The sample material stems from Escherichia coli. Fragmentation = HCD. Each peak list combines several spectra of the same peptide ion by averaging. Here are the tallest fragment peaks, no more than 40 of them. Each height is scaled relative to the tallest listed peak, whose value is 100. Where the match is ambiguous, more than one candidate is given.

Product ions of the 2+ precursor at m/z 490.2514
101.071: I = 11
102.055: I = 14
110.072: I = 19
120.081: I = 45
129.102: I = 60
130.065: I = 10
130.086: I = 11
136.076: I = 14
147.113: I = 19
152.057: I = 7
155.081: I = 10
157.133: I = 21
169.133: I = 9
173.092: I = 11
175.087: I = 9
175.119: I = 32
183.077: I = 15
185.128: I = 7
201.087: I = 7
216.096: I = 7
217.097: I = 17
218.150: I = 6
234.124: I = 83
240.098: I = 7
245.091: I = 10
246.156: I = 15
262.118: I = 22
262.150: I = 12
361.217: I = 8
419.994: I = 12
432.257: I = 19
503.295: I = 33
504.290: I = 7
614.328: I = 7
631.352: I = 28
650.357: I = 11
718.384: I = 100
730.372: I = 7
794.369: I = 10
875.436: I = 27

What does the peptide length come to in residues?
A total of 9 residues.

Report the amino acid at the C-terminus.
R (arginine).

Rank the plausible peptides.
NFSQAAVSR (0.99)

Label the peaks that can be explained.
immonium Q 101.071
immonium F 120.081
y(1)+ 175.119
int(SQ) 216.096
a(2)+ 234.124
b(2)-NH3+ 245.091
b(2)+ 262.118
y(2)+ 262.150
y(3)+ 361.217
y(4)+ 432.257
y(5)+ 503.295
y(5)+ isotope 504.290
y(6)-NH3+ 614.328
y(6)+ 631.352
y(7)+ 718.384

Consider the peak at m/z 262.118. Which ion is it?
m/z 262.118 is due to b(2)+, that is, the first 2 residues (NF), charge 1+.

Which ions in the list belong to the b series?
b2.

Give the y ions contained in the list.
y1, y2, y3, y4, y5, y6 and y7.